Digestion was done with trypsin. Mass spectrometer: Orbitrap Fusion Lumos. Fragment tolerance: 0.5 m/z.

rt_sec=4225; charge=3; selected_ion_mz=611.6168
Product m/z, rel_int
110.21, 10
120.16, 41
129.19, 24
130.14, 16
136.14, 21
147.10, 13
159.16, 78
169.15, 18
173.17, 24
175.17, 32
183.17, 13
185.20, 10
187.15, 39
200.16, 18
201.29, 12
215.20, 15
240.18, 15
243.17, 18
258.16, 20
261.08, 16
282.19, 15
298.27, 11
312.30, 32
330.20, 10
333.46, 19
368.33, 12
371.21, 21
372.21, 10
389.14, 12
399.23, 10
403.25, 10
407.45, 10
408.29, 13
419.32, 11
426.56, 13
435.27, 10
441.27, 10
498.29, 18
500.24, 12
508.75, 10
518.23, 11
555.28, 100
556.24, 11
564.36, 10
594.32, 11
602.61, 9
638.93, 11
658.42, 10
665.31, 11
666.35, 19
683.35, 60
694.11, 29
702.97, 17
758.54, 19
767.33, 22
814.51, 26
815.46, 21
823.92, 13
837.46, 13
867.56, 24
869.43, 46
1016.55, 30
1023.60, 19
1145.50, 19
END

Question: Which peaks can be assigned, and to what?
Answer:
m/z 175.17: y1 +R
m/z 312.30: y2 +H
m/z 441.27: y3 +E
m/z 498.29: y4 +G
m/z 555.28: y5 +G
m/z 683.35: y6 +Q
m/z 869.43: y7 +W
m/z 435.27: y7++
m/z 1016.55: y8 +F
m/z 508.75: y8++
m/z 1145.50: y9 +E
m/z 638.93: y10++ +M
m/z 702.97: y11++ +Q
m/z 767.33: y12++ +E
m/z 823.92: y13++ +I
m/z 867.56: y14++ +S
m/z 187.15: b2 +VS
m/z 665.31: y6-H2O
m/z 666.35: y6-NH3
m/z 169.15: b2-H2O
m/z 282.19: b3-H2O
m/z 110.21: imm. H
m/z 120.16: imm. F
m/z 159.16: imm. W
m/z 556.24: y5 isotope

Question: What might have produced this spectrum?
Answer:
* VSIEQMEFWQGGEHR, very high, 98%

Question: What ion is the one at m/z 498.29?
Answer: It is y4 at m/z 498.29: the last 4 residues (GEHR), charge 1+.